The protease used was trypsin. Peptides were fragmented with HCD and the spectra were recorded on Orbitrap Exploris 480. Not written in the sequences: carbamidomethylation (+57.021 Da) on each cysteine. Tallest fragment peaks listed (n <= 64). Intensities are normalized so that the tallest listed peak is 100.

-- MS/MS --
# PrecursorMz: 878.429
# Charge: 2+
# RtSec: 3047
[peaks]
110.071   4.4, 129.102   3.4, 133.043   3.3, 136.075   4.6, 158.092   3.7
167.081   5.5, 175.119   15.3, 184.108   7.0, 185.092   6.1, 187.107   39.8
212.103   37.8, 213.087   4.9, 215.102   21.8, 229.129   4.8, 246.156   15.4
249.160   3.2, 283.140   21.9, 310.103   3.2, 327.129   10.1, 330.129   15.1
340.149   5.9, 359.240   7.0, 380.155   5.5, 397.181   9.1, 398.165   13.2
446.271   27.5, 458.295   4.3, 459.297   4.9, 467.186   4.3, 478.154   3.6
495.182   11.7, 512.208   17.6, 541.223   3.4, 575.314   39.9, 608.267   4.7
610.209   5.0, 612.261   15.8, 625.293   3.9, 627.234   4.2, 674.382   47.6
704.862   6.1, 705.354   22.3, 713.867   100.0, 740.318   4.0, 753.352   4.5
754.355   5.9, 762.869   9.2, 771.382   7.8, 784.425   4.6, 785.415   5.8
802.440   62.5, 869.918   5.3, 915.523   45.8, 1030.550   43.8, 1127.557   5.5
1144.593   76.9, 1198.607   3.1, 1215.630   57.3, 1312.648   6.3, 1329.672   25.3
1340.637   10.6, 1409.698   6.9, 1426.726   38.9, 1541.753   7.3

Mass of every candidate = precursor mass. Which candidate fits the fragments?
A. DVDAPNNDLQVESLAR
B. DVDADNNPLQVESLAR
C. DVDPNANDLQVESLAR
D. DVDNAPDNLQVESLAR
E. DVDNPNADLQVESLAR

It's C: DVDPNANDLQVESLAR. Matched b and y ions per candidate: 17 for A, 14 for B, 20 for C, 16 for D and 17 for E.

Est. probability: 99%
Annotation:
mz,ion
158.092,y1-NH3
175.119,y1
184.108,int. PN-CO
185.092,int. DP-CO
187.107,a2
212.103,int. PN
213.087,int. DP
215.102,b2
229.129,y2-NH3
246.156,y2
283.140,int. PNA
327.129,int. DPN
330.129,b3
359.240,y3
397.181,int. PNAN
398.165,int. DPNA
446.271,y4
512.208,int. PNAND
541.223,b5
575.314,y5
612.261,b6
625.293,int. PNANDL
674.382,y6
704.862,y13-H2O++
705.354,y13-NH3++
713.867,y13++
762.869,y14-NH3++
771.382,y14++
784.425,y7-H2O
785.415,y7-NH3
802.440,y7
869.918,precursor-NH3++
915.523,y8
1030.550,y9
1127.557,y10-NH3
1144.593,y10
1198.607,y11-NH3
1215.630,y11
1312.648,y12-NH3
1329.672,y12
1409.698,y13-NH3
1426.726,y13
1541.753,y14